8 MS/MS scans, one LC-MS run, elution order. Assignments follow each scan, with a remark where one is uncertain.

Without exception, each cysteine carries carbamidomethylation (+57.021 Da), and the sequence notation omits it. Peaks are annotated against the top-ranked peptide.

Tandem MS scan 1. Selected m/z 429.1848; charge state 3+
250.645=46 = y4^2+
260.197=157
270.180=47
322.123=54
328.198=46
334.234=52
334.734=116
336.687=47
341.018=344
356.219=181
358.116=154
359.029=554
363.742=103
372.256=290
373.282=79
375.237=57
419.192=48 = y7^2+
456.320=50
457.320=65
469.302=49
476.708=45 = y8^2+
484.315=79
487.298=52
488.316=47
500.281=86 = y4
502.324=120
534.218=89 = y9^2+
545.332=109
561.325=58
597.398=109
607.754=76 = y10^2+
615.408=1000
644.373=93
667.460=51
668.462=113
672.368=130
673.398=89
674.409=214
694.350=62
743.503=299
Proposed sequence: AFDDLDAPVER with a calcium ion in place of two protons (+37.947 Da) (unlocalised)
Match confidence: possible
Other candidates: n/a

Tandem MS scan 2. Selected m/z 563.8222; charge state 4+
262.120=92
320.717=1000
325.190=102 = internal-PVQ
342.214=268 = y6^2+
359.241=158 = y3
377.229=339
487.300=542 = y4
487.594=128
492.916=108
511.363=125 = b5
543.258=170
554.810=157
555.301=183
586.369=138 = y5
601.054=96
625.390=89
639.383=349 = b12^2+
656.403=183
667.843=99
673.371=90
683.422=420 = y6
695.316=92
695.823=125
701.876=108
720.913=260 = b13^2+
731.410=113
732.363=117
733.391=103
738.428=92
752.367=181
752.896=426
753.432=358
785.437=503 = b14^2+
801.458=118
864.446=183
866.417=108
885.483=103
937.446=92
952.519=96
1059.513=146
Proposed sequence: KLGVIPETRPSVYEPVQIAR
Match confidence: probable
Other candidates: n/a
Calculated monoisotopic mass: 2251.2689 Da; Explained intensity: 35%; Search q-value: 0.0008; Organism: Myxococcus xanthus

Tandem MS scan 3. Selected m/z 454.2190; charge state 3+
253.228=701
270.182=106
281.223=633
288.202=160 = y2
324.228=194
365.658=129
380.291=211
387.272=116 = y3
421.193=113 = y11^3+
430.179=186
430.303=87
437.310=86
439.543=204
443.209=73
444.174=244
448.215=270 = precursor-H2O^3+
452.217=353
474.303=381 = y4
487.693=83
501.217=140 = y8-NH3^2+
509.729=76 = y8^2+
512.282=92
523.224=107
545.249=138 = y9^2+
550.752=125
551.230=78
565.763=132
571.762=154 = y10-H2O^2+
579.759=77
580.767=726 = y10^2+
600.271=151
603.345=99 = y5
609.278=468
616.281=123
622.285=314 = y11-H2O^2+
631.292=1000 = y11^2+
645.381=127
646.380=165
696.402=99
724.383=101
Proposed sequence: VTAADVYESVIR plus a calcium ion in place of two protons (+37.947 Da), site not determined
Match confidence: probable
Other candidates: n/a
Organism: Myxococcus xanthus

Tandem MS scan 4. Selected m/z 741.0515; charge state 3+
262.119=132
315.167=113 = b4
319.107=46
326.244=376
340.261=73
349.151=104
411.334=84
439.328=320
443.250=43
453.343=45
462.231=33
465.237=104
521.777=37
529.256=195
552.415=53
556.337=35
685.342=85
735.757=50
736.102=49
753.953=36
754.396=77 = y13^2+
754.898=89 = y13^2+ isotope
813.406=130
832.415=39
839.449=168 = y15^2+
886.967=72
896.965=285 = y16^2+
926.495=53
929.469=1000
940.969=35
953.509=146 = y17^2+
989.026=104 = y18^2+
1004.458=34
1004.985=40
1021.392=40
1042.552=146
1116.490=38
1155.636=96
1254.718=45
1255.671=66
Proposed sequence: GSVAIDGISLTVNTVEADRFR as its M+1 isotope
Match confidence: probable
Other candidates: n/a
Calculated monoisotopic mass: 2219.1546 Da; Explained intensity: 21%; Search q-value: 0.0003; Organism: Myxococcus xanthus

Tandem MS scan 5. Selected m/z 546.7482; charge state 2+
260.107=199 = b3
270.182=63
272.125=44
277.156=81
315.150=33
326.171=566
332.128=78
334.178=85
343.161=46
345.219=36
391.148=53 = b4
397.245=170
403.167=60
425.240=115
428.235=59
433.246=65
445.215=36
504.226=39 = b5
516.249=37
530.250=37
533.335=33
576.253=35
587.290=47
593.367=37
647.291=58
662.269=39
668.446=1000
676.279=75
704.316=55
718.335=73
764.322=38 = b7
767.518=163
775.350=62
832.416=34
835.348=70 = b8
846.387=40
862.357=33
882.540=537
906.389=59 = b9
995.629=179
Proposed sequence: GMAMLMEAAAP
Match confidence: likely
Other candidates: n/a

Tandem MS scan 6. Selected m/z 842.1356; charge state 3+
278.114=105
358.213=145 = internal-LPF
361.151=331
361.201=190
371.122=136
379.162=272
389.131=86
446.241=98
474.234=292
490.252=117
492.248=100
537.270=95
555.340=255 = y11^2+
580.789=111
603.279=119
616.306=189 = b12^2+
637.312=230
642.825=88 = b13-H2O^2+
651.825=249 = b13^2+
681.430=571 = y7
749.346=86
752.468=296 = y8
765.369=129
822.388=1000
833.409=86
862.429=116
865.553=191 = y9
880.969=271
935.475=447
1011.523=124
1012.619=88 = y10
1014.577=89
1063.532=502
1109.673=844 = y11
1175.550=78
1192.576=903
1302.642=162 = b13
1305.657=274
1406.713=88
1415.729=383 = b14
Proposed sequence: AASPAPQHLTEQALPFIAPPVVAAK
Match confidence: probable
Other candidates: n/a
Calculated monoisotopic mass: 2523.3849 Da; Explained intensity: 35%; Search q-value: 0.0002; Organism: Myxococcus xanthus

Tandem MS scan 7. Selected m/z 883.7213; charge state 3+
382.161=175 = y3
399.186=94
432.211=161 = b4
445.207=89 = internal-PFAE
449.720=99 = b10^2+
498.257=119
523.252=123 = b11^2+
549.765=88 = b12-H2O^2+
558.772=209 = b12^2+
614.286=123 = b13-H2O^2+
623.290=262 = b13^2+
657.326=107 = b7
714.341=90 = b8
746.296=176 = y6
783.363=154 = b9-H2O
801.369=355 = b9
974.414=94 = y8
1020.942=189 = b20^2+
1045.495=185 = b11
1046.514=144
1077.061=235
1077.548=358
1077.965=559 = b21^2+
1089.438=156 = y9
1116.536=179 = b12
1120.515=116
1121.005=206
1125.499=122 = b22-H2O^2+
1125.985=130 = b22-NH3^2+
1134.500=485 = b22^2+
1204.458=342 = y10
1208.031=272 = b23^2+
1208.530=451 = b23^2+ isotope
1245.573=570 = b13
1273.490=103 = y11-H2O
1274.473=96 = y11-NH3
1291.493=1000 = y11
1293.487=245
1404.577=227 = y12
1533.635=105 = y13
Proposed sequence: KTDSPGAGSPFAEISDDDIDNLFSE with a sodium ion in place of a proton (+21.982 Da) (unlocalised)
Match confidence: probable
Other candidates: n/a
Organism: Myxococcus xanthus

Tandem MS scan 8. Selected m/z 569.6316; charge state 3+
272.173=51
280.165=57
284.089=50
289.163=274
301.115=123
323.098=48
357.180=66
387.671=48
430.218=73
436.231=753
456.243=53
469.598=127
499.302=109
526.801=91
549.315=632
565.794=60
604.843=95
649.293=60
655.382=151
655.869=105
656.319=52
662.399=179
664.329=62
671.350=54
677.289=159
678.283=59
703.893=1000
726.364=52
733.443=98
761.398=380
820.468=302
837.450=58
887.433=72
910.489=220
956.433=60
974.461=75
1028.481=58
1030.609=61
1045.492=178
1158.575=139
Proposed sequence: unknown

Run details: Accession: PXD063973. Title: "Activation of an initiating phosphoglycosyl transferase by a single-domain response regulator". The specimen is from Myxococcus xanthus DK 1622. Experimental condition: strain: DK1622 background; material: cells. The peptides result from digestion with trypsin. Measured on Orbitrap Exploris 480 (HCD).